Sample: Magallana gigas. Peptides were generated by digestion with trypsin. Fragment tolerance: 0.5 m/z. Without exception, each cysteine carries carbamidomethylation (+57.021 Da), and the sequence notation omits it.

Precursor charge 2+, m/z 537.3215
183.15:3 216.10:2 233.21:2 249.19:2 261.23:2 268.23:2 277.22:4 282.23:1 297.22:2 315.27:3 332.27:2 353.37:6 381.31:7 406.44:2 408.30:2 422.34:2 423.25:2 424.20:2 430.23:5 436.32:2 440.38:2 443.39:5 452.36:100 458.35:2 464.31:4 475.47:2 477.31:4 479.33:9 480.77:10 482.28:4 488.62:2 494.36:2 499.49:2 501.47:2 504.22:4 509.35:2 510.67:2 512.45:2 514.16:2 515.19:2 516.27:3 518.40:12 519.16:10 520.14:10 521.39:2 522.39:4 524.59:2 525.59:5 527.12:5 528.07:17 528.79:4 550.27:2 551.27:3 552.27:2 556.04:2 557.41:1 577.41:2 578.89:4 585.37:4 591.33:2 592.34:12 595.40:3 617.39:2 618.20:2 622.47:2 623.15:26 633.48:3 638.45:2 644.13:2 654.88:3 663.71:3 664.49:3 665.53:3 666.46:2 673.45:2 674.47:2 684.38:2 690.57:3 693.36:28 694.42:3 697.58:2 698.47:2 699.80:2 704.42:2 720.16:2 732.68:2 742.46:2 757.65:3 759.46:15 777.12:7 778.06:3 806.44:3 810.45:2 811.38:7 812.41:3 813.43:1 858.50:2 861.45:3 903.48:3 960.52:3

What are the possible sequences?
LGPITIFNAK
Confidence: 99%
Not ruled out: n/a

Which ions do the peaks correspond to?
332.27 y3, 381.31 b4, 452.36 y8++, 464.31 b5-H2O, 479.33 y4, 480.77 y9++, 482.28 b5, 528.07 p-H2O++, 577.41 b6-H2O, 592.34 y5, 595.40 b6, 693.36 y6, 694.42 y6 M+1, 806.44 y7, 903.48 y8, 960.52 y9

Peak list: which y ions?
y3, y4, y5, y6, y7, y8 and y9.

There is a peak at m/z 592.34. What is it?
m/z 592.34 corresponds to y5, i.e. the last 5 residues (IFNAK), charge 1+.

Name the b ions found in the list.
b4, b5 and b6.